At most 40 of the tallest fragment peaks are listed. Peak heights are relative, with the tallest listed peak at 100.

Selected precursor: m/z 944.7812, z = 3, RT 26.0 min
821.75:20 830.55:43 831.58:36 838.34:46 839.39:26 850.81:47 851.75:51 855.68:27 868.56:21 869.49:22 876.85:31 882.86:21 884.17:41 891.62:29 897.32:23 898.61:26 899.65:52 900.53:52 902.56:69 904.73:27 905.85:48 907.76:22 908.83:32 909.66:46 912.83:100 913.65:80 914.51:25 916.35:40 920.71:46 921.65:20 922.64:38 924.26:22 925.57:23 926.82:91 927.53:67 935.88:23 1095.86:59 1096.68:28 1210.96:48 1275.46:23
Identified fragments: 838.34 y8; 925.57 y9; 876.85 y16++; 1095.86 y20++; 1210.96 y22++; 855.68 b14++; 839.39 y8 isotope
Proposed sequence: HFKDDPNINPEEC(pam)VVVSPDHGGVTR (very weak)

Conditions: The sample was obtained from Staphylococcus aureus. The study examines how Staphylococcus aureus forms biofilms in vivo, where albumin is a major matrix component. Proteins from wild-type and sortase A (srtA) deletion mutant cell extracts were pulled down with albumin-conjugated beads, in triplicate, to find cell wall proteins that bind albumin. Conditions of this sample: genotype: srtA deletion; treatment: albumin bait; extract: albumin pull-down. Digest: trypsin. Instrument: LTQ Orbitrap Elite; fragmentation: CID. Low-resolution MS/MS; allow 0.5 m/z on fragment masses.